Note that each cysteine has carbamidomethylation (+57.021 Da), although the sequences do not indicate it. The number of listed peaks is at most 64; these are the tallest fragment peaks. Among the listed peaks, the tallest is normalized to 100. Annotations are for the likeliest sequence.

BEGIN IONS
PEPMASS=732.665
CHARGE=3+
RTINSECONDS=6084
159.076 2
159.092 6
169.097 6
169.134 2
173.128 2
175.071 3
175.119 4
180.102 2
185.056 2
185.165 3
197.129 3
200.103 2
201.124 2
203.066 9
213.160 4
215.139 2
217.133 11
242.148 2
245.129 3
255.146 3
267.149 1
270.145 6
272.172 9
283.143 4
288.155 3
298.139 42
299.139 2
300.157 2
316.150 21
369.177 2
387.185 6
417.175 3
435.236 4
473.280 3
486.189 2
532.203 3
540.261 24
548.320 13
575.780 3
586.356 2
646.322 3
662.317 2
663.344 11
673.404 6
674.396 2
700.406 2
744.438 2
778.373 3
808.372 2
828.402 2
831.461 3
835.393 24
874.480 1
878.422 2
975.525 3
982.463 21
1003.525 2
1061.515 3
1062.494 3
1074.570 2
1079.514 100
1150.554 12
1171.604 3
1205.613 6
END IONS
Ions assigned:
y1 +R 175.12
y4 +ANI 473.28
y5 +L 586.36
y6 +S 673.40
y7 +A 744.44
y8 +S 831.46
y10 +GS 975.53
y12-H2O 1205.61
a2 283.14
First choice: FYNGECAMFTGSSASLANIR
Certainty: high
Lower-ranked matches: none in contention
PTMs: only the fixed ones | Theoretical neutral mass: 2194.9776 Da | Bond coverage: 7 of 19 | Protein match: sn-glycerol-3-phosphate-binding periplasmic protein UgpB (ugpB, Q1LLP2) | Position in protein: 258-277 | Order not fixed by the main ion series: F1-T10, G11-S12, A17-I19
Probably co-isolated: DSLAPFGDDLYPR/2 at m/z 733.35, with b2 203.07, y2 272.17, b3 316.15, y3 435.24, y4 548.32, y5 663.34, y6 778.37, y7 835.39, y8 982.46, y9 1079.51, y10 1150.55

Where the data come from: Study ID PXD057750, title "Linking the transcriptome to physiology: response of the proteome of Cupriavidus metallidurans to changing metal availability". Origin (species): Cupriavidus metallidurans CH34. The sample: medium: Tris-buffered mineral salt medium with sodium gluconate. Digested with trypsin. Tandem mass spectra were obtained on Orbitrap Exploris 480 by means of HCD fragmentation.